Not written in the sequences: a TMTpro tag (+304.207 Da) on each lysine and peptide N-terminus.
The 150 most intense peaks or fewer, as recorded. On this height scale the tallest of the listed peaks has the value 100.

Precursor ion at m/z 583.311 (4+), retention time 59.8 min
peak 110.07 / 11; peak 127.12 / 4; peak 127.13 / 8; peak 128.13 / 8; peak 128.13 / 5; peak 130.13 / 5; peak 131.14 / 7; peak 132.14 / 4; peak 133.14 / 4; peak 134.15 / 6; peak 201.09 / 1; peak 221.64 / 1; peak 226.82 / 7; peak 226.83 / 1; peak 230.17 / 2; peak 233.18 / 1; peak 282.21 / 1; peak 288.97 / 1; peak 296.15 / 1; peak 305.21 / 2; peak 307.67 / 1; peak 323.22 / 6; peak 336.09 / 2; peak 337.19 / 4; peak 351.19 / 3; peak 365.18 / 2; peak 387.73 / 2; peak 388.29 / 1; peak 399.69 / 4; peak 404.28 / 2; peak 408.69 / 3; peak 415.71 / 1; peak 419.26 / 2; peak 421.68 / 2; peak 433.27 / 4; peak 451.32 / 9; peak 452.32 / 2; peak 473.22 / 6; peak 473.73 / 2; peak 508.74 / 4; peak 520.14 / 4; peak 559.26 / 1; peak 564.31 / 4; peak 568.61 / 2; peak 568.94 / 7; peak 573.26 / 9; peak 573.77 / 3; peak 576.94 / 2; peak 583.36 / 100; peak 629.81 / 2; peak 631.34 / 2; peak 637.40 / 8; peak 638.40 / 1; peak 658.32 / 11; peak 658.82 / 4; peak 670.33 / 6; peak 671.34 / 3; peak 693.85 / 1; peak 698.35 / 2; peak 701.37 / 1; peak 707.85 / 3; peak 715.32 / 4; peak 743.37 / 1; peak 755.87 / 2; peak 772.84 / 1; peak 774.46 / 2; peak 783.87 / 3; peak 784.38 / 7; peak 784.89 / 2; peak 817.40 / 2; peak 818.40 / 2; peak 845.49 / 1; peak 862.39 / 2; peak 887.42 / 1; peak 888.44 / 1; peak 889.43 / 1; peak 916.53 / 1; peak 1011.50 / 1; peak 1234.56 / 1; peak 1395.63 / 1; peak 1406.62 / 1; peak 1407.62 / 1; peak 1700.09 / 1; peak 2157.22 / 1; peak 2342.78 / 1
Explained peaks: y1 451.32, y2 637.40, y3 774.46, y3^2+ 387.73, y4 845.49, y5 916.53, b1 433.27, b2 564.31, b3 701.37, b3^2+ 351.19, b4^2+ 415.71, b5^2+ 473.22, b6^2+ 508.74, b7^2+ 573.26, b8^2+ 629.81, b9^2+ 658.32, b10^2+ 707.85, b11^2+ 743.37, internal AE 201.09, immonium H 110.07, intact tag 305.21, reporter 127.12, reporter 127.13, reporter 128.13, reporter 128.13, reporter 130.13, reporter 131.14, reporter 132.14, reporter 133.14, reporter 134.15, y1 isotope 452.32, b5^2+ isotope 473.73, b7^2+ isotope 573.77, y2 isotope 638.40, b9^2+ isotope 658.82
Leading candidate: QMHEDAELGVAAHWK (confidence 0.99)
Modified residues: only the fixed ones
Explained intensity: 42%
Bond coverage: 14 of 14
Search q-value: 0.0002
Residues the ladder does not order: none

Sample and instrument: Enzyme: trypsin. Instrument of acquisition: Orbitrap Fusion Lumos.